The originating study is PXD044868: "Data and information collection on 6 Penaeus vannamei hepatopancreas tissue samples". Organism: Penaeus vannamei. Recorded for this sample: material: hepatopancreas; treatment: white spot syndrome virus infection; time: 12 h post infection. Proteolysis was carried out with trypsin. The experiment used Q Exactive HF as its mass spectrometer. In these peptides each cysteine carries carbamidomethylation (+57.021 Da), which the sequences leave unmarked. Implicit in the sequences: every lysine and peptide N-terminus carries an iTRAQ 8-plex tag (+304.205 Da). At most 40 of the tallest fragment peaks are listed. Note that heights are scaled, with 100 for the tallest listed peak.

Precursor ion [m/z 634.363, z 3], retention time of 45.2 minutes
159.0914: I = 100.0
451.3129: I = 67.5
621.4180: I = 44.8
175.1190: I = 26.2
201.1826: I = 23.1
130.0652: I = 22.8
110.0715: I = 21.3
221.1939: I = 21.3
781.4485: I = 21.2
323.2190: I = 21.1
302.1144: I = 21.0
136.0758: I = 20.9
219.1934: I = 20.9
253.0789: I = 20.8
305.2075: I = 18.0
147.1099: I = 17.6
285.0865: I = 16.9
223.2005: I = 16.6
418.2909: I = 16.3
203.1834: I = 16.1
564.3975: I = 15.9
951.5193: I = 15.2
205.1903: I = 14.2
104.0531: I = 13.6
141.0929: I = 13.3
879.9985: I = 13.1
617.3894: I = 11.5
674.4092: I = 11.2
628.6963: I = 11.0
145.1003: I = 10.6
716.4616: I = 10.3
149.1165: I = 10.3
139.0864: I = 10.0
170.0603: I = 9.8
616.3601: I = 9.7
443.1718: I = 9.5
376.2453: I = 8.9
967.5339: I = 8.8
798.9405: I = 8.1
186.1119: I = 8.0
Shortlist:
1) AIRDEINNAQALIR: uncertain
Observed mass: 1900.067 Da
Marked peaks:
y1	175.1190
b1	376.2453
b3++	323.2190
b12-NH3++	798.9405
prec-NH3+++	628.6963